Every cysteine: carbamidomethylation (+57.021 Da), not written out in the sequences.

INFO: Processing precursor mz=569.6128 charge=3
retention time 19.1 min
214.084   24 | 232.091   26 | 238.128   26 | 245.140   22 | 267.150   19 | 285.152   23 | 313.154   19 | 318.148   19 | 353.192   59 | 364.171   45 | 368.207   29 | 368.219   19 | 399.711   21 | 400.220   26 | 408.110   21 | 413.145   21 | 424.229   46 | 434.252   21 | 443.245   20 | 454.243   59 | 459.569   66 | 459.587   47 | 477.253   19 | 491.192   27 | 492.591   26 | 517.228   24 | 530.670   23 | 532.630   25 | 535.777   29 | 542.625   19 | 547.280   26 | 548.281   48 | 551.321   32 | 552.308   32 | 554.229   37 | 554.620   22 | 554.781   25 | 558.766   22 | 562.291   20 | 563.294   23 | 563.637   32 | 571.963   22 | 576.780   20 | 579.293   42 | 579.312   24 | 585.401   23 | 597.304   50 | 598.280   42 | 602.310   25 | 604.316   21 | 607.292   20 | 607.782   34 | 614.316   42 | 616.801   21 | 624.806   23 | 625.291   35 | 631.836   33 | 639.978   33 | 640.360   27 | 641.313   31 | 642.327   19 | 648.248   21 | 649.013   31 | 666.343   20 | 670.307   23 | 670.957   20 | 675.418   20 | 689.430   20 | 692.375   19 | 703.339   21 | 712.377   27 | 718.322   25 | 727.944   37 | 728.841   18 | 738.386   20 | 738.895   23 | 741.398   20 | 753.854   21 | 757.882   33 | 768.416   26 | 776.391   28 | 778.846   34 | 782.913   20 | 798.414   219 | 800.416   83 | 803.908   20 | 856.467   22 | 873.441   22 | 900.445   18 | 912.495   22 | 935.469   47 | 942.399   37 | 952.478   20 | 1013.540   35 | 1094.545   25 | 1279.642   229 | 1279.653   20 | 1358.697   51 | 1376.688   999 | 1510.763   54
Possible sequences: {"GSSVPSVSAHPSHIGCK": "fairly high"}
Modifications: only the fixed ones
Elemental formula: C71H115N23O24S
Intensity explained: 44%
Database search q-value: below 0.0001
Protein match: Endoglucanase 8 (CEL1, Q9CAC1)
Residues: 412-428
Taxon: Arabidopsis thaliana
Observed mass: 1705.817 Da
Stretches of unproven order: G1-S3, S6-V7, S8-A9, P11-S12, G15-K17
Interpreted peaks: 364.17 (y3), 477.25 (y4), 798.41 (y7), 399.71 (y7²⁺), 935.47 (y8), 1279.64 (y12), 1376.69 (y13), 738.39 (y14²⁺), 492.59 (y14³⁺), 232.09 (b3), 614.32 (b7), 547.28 (b12²⁺), 1358.70 (y13-H2O), 214.08 (b3-H2O), 313.15 (b4-H2O), 579.29 (PSVSAH internal)

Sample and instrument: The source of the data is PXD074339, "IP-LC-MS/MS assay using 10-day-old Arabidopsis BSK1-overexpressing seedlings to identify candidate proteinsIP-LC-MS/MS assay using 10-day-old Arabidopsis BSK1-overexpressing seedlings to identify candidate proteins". The origin of the sample is Arabidopsis thaliana. Protein digestion was performed with trypsin. Instrument: timsTOF Pro (fragmentation by CID).